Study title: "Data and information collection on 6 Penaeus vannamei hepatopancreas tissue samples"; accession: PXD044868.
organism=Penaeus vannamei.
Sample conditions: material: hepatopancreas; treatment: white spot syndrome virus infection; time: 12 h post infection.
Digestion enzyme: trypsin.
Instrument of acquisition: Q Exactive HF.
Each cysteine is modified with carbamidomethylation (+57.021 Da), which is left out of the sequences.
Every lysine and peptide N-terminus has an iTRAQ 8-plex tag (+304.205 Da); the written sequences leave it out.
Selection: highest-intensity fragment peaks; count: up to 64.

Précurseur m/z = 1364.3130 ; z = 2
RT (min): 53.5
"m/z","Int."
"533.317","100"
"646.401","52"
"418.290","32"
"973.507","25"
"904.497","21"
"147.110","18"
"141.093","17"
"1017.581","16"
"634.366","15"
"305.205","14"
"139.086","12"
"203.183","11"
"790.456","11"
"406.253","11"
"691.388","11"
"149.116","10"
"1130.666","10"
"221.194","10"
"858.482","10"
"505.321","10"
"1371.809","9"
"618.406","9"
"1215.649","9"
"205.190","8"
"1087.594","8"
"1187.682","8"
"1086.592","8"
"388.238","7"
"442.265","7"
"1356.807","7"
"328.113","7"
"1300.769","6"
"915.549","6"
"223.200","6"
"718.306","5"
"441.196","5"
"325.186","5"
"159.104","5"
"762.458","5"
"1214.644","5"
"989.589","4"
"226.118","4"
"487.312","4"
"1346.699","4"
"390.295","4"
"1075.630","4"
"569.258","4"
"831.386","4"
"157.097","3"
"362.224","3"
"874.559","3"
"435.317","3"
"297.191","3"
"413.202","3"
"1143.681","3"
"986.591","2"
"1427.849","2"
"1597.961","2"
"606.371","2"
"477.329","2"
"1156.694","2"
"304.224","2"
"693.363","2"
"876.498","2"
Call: TVEGVNIIGLAPAISNKPGAVV (0.99)
Calculated mass: 2726.6156 Da
Error: -1.5 ppm
Explained intensity: 31%
Bonds covered: 14 of 21
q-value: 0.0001
From protein: Peptidase M28 domain-containing protein (C7M84_012066, A0A423SZU1)
Location: 85-106
Order not fixed by the main ion series: P12-I14, S15-N16, P18-V22
Explained peaks: y5 (442.27), y6 (874.56), y8 (1075.63), y11 (1356.81), y12 (1427.85), y14 (1597.96), b1 (406.25), b2 (505.32), b3 (634.37), b4 (691.39), b5 (790.46), b6 (904.50), b7 (1017.58), b8 (1130.67), b9 (1187.68), b10 (1300.77), b11 (1371.81), b17^2+ (1143.68), y13-NH3^2+ (762.46), b2-H2O (487.31), a2 (477.33), a3 (606.37), a6 (876.50), a7 (989.59), PGA internal (226.12), PGAV internal (325.19), PAISNK internal (915.55)